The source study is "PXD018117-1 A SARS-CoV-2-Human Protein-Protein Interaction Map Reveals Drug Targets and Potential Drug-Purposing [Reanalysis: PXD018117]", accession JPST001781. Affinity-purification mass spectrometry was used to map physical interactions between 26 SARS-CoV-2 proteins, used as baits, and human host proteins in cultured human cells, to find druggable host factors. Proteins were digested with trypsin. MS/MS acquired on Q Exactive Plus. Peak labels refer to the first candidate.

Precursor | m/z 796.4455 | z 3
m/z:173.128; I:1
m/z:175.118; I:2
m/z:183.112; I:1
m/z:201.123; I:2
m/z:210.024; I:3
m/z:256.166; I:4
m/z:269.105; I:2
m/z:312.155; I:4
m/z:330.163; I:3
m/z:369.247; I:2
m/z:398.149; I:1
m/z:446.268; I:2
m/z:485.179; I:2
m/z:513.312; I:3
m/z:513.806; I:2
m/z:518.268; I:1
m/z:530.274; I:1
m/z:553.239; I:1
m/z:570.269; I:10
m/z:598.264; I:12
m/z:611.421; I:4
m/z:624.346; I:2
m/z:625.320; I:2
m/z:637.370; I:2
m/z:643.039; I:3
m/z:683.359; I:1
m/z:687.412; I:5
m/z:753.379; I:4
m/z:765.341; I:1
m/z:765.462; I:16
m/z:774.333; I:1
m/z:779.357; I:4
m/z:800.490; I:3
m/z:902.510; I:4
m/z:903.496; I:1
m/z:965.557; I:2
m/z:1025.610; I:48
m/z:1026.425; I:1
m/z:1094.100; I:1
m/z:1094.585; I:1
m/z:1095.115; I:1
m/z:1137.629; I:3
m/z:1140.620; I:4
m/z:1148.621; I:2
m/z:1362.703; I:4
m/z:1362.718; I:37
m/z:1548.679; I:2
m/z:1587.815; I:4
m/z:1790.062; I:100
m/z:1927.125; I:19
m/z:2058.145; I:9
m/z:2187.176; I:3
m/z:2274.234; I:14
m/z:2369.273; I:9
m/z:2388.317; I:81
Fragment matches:
175.118 → y1
446.268 → y4
687.412 → y6
800.490 → y7
1025.610 → y9
513.312 → y9^2
1140.620 → y10
1790.062 → y16
1927.125 → y17
2058.145 → y18
2187.176 → y19
1094.100 → y19^2
2274.234 → y20
1137.629 → y20^2
201.123 → b2
330.163 → b3
598.264 → b5
518.268 → b9^2
1148.621 → b10
624.346 → b11^2
1362.718 → b12
1587.815 → b14
183.112 → b2-18
312.155 → b3-18
173.128 → a2
570.269 → a5
269.105 → int. MH
398.149 → int. EMH
485.179 → int. SEMH
Match: ISEMHPALRLVDPQIQLAVTR - very high
Elemental formula: C105H179N31O30S; Calculated monoisotopic mass: 2386.3155 Da; Explained intensity: 66%; Bonds covered: 13 of 20; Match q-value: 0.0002; Residues the ladder does not order: P6-R9, P13-Q14, Q16-L17, A18-T20